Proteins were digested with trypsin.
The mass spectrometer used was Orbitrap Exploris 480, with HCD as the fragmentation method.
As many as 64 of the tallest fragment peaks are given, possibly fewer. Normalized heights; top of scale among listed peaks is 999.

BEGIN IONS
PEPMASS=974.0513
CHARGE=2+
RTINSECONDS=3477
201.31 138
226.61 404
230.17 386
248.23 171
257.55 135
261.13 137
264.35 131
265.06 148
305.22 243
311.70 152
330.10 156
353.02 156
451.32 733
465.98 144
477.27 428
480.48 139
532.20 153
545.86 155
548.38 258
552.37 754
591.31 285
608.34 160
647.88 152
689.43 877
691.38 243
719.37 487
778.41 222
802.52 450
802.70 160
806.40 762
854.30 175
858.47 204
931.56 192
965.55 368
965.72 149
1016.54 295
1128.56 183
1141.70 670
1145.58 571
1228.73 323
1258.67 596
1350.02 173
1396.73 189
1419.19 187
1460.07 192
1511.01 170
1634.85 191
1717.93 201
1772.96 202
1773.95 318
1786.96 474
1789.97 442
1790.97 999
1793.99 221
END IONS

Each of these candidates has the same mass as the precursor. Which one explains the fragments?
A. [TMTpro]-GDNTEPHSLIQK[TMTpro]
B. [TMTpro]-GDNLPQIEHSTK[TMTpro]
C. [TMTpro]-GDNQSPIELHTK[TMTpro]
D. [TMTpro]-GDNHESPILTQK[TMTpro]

C, peptide [TMTpro]-GDNQSPIELHTK[TMTpro]. How many b and y ions match? 3 for A, 4 for B, 14 for C and 3 for D.

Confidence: 99%
Annotated peaks:
689.43  y3
806.40  b5
552.37  y2
451.32  y1
1141.70  y7
1258.67  b9
1145.58  b8
719.37  b4
802.52  y4
477.27  b2
1228.73  y8
1016.54  b7
591.31  b3
691.38  a4
305.22  whole tag
778.41  a5
931.56  y5
1128.56  b8-17